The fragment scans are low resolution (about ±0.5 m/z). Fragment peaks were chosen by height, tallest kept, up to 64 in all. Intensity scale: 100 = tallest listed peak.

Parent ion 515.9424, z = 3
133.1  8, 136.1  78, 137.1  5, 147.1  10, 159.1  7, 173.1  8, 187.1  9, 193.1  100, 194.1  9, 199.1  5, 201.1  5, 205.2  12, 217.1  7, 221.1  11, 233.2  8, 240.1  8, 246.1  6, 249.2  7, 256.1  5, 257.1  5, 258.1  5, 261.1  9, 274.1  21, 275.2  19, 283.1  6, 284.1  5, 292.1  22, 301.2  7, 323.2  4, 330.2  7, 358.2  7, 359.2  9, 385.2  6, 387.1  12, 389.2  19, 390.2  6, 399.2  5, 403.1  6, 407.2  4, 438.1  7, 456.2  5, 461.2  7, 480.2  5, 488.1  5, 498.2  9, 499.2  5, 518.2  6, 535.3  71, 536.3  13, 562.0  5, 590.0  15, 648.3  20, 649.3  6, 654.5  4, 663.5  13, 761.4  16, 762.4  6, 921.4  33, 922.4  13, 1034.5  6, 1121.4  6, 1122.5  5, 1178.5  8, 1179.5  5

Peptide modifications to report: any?
Yes, namely carbamidomethylation on C7.

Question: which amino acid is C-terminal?
That is lysine (K).

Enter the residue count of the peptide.
It has 13 residues.

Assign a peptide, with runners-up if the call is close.
GYFGSLC[Carbamidomethyl]LLPYKK
Probability correct: 99%

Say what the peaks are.
136.1 immonium Y | 147.1 y1 | 193.1 a2 | 221.1 b2 | 275.2 y2 | 438.1 y3 | 461.2 y7++ | 535.3 y4 | 536.3 y4 13C | 590.0 y10++ | 648.3 y5 | 649.3 y5 13C | 663.5 y11++ | 761.4 y6 | 762.4 y6 13C | 921.4 y7 | 922.4 y7 13C | 1034.5 y8 | 1121.4 y9 | 1122.5 y9 13C | 1178.5 y10 | 1179.5 y10 13C

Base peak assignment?
m/z 193.1 is identified as a2, representing the first 2 residues (GY), charge 1+, minus CO.

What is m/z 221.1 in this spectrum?
That peak, m/z 221.1, is b2: the first 2 residues (GY), charge 1+.